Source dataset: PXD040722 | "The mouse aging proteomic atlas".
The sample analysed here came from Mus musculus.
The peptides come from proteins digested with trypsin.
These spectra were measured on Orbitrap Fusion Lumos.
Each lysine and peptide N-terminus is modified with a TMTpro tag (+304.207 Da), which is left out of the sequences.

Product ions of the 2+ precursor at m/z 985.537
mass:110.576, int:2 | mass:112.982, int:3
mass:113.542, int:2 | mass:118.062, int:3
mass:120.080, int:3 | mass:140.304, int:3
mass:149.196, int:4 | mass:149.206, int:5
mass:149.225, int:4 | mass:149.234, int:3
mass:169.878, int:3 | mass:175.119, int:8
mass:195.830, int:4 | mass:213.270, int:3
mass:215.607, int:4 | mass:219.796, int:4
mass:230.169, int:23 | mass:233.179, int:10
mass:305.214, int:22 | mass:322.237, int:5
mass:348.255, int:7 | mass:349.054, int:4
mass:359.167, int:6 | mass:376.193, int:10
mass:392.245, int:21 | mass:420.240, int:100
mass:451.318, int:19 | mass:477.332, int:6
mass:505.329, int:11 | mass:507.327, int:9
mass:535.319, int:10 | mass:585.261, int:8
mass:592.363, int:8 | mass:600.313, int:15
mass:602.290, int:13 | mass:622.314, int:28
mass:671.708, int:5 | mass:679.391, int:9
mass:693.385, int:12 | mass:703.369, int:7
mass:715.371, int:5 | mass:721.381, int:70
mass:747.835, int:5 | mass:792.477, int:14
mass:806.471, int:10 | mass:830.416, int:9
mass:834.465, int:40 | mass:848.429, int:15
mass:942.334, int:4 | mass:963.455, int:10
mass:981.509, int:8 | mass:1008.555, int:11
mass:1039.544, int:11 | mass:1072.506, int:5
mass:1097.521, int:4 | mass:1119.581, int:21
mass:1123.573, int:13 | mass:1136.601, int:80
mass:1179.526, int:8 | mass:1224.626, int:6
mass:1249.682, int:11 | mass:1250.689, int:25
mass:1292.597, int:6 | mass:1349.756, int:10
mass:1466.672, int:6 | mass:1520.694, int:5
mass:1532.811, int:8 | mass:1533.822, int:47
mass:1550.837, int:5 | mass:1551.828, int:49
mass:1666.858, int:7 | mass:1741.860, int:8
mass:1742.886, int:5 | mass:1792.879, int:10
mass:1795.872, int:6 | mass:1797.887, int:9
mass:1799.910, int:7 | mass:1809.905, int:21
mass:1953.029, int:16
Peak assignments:
y1	175.119
y3	376.193
y5	602.290
y6	715.371
y9	1039.544
y10	1136.601
y11	1249.682
y13	1550.837
b1	420.240
b2	622.314
b3	721.381
b4	834.465
y3-NH3	359.167
y5-NH3	585.261
y10-NH3	1119.581
y13-H2O	1532.811
b3-H2O	703.369
a1	392.245
a3	693.385
a4	806.471
internal-PPINL	535.319
tag ion	305.214
Top hit: DW[Oxidation]VIPPINLPENSR [90%]
Theoretical neutral mass: 1969.0594 Da
Explained intensity: 49%
Backbone bonds with an ion: 9 of 13
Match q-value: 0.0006
Observed mass: 1969.059 Da
Order not shown by the fragments: P6-N8, P10-E11, N12-S13